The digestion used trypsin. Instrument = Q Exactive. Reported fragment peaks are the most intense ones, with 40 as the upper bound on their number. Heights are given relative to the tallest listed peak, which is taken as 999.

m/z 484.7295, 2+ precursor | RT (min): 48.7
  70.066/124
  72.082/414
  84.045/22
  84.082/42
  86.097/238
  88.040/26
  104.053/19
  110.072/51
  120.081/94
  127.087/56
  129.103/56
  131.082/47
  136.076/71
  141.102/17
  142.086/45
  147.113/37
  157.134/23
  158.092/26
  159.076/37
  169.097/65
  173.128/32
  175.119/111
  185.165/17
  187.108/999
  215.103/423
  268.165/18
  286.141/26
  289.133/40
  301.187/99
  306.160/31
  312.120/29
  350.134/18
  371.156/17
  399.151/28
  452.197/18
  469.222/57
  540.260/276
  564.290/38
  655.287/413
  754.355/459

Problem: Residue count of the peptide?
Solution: 8 residues in total.

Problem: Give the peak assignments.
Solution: 187.11 is a2, 754.36 is y6, 215.10 is b2, 72.08 is imm V, 655.29 is y5, 540.26 is y4, 175.12 is y1, 136.08 is imm Y, 469.22 is y3, 289.13 is y2-17, 306.16 is y2, 286.14 is internal VDA, 88.04 is a1, 158.09 is y1-17, 104.05 is imm M, 350.13 is internal DAY, 452.20 is y3-17

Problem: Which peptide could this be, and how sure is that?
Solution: DVVDAYMR (near certain)

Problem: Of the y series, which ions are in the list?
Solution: y1, y2, y3, y4, y5 and y6.

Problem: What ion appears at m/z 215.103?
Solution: Ion: b2. m/z: 215.103. Corresponds to the first 2 residues (DV), charge 1+.

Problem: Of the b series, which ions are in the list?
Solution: b2.

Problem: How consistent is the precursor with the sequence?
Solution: A theoretical m/z of 484.7289 puts the error at +1.2 ppm.